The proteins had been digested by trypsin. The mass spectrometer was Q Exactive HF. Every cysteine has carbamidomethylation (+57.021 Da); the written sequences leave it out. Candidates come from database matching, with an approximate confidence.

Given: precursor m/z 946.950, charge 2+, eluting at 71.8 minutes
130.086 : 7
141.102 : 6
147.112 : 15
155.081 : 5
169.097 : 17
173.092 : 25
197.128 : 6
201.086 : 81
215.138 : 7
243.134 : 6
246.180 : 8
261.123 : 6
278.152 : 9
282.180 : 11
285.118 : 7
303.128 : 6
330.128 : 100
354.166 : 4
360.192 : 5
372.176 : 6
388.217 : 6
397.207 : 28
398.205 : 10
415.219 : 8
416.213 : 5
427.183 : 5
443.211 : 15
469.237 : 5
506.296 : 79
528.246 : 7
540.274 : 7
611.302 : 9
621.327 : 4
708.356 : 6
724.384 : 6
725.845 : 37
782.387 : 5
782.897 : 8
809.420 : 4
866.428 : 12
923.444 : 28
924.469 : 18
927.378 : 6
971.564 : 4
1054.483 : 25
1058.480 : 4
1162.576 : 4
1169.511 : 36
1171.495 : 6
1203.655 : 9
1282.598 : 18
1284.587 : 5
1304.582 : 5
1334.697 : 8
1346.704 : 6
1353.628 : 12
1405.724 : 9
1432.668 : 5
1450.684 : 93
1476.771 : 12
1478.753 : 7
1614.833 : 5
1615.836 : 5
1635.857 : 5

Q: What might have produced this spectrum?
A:
1. AEELPALDMGGTSDPYVK (confidence 99%)

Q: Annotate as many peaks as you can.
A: 130.09 -> y1-NH3 | 141.10 -> internal PA-CO | 147.11 -> y1 | 169.10 -> internal PA | 173.09 -> a2 | 201.09 -> b2 | 215.14 -> internal EL-CO | 243.13 -> internal EL | 246.18 -> y2 | 261.12 -> internal PY | 282.18 -> internal LPA | 330.13 -> b3 | 354.17 -> internal EEL-H2O | 360.19 -> internal PYV | 372.18 -> internal EEL | 397.21 -> internal PALD | 415.22 -> a4 | 443.21 -> b4 | 506.30 -> y4 | 528.25 -> internal PALDM | 611.30 -> b6 | 621.33 -> y5 | 708.36 -> y6 | 724.38 -> b7 | 725.85 -> y14^2+ | 782.39 -> y15^2+ | 866.43 -> y8 | 923.44 -> y9 | 1054.48 -> y10 | 1169.51 -> y11 | 1282.60 -> y12 | 1353.63 -> y13 | 1432.67 -> y14-H2O | 1450.68 -> y14
Looks chimeric with: SGTGIAAMSVMRPELIMK (2+), giving 278.15 -> y2 | 303.13 -> b4 | 416.21 -> b5 | 1203.66 -> y10 | 1334.70 -> y11 | 1405.72 -> y12 | 1476.77 -> y13 | 1614.83 -> b16